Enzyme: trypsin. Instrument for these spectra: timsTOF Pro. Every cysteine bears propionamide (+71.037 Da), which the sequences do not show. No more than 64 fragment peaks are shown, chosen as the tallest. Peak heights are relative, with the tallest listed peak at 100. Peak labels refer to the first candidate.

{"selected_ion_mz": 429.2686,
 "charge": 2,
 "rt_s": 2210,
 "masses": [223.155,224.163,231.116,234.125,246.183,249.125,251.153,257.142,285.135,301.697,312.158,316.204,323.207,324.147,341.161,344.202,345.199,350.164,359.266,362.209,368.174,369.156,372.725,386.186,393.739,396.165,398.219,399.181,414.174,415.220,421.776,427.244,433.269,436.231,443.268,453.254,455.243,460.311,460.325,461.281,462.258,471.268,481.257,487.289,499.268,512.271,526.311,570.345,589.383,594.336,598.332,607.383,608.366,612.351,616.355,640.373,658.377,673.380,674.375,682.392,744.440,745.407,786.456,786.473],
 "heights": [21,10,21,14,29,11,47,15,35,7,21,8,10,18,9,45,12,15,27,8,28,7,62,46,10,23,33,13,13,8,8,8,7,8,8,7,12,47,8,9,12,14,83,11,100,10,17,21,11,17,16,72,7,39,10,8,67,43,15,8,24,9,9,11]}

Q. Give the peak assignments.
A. [(246.18, "y2"), (359.27, "y3"), (460.31, "y4"), (607.38, "y5"), (744.44, "y6"), (372.73, "y6^2"), (251.15, "b2"), (398.22, "b3"), (499.27, "b4"), (612.35, "b5"), (481.26, "b4-18"), (594.34, "b5-18"), (223.16, "a2"), (249.13, "int. FT"), (257.14, "int. HF-28"), (285.14, "int. HF"), (362.21, "int. FTL"), (368.17, "int. HFT-18"), (386.19, "int. HFT")]

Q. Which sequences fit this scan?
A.
1) LHFTLVK | 98%

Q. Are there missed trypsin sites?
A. No, none.

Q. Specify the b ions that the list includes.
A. b2, b3, b4 and b5.

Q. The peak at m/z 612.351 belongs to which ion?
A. Identity of m/z 612.351: b5 - the first 5 residues (LHFTL), charge 1+.

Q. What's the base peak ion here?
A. The peak at m/z 499.268 comes from b4, that is, the first 4 residues (LHFT), charge 1+.